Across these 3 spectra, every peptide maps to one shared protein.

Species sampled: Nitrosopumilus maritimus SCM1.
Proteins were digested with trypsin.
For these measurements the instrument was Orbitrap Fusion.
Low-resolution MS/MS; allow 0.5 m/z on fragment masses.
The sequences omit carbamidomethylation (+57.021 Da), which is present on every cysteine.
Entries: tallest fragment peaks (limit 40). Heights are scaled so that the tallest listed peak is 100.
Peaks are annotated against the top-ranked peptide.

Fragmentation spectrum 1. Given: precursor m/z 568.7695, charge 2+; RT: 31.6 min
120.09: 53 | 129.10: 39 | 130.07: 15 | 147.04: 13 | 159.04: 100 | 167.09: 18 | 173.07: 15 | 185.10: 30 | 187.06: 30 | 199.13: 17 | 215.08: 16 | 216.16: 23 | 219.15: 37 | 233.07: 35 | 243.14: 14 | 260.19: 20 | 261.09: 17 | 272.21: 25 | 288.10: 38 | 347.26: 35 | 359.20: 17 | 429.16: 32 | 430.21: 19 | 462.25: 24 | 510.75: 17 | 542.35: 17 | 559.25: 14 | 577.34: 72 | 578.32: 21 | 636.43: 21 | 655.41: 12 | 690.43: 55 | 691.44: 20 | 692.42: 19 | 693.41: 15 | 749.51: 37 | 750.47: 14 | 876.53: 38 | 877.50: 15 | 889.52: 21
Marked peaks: y2+ 260.19, y3+ 347.26, y4+ 462.25, y5+ 577.34, y6+ 690.43, y7+ 876.53, b2+ 261.09, b2-H2O+ 243.14, b3-H2O+ 429.16, b4-H2O+ 542.35, a2+ 233.07, immonium W 159.04, y5+ isotope 578.32, y6+ isotope 691.44, y7+ isotope 877.50
First choice: EMWIDDSKL (confidence 99%)

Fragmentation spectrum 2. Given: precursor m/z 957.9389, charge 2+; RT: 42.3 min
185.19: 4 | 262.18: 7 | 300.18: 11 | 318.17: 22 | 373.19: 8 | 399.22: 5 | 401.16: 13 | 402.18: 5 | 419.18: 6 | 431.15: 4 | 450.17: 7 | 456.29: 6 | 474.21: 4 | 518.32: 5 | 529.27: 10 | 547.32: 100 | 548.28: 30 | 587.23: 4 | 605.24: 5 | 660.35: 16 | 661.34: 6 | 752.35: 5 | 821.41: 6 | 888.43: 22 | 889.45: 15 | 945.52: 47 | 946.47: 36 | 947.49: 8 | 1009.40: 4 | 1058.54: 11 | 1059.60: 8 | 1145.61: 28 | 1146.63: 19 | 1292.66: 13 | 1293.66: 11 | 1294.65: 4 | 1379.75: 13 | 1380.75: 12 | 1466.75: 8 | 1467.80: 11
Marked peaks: y2+ 262.18, y4+ 450.17, y5+ 547.32, y6+ 660.35, y8+ 888.43, y9+ 945.52, y10+ 1058.54, y11+ 1145.61, y12+ 1292.66, y13+ 1379.75, y14+ 1466.75, b3+ 318.17, y5-H2O+ 529.27, b2-H2O+ 185.19, b3-H2O+ 300.18, b4-H2O+ 431.15, b5-H2O+ 518.32, b6-H2O+ 605.24, b7-H2O+ 752.35, b10-H2O+ 1009.40, y5+ isotope 548.28, y6+ isotope 661.34, y8+ isotope 889.45, y9+ isotope 946.47, y10+ isotope 1059.60, y11+ isotope 1146.63, y12+ isotope 1293.66, y13+ isotope 1380.75
First choice: TTDMSSFSLGPMLPGMDK (confidence 99%)

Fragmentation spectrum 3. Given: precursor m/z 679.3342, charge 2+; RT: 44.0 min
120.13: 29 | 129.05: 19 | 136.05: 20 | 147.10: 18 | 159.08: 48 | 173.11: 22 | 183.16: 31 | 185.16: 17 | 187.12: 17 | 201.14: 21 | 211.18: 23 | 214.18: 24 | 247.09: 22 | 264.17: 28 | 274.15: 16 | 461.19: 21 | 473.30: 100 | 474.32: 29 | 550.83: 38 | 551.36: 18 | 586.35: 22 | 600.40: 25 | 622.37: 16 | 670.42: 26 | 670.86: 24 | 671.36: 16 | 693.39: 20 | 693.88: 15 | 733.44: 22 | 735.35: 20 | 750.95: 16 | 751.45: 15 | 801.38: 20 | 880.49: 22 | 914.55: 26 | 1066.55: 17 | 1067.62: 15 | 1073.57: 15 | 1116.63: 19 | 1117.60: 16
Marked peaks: y1+ 147.10, y4+ 473.30, y5+ 586.35, y6+ 733.44, y7+ 880.49, y8+ 1066.55, y1-H2O+ 129.05, b2-H2O+ 274.15, b3-NH3+ 461.19, a2+ 264.17, precursor-H2O++ 670.42, immonium F 120.13, immonium Y 136.05, immonium W 159.08, y4+ isotope 474.32
First choice: QYWFFIPNDK (confidence 99%)

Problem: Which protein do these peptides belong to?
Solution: Uncharacterized protein (Nmar_1063, A9A4I1).

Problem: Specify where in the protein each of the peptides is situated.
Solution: TTDMSSFSLGPMLPGMDK (104-121), QYWFFIPNDK (122-131), EMWIDDSKL (176-184).

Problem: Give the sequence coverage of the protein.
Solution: 20% of the protein: 37 of 184 residues.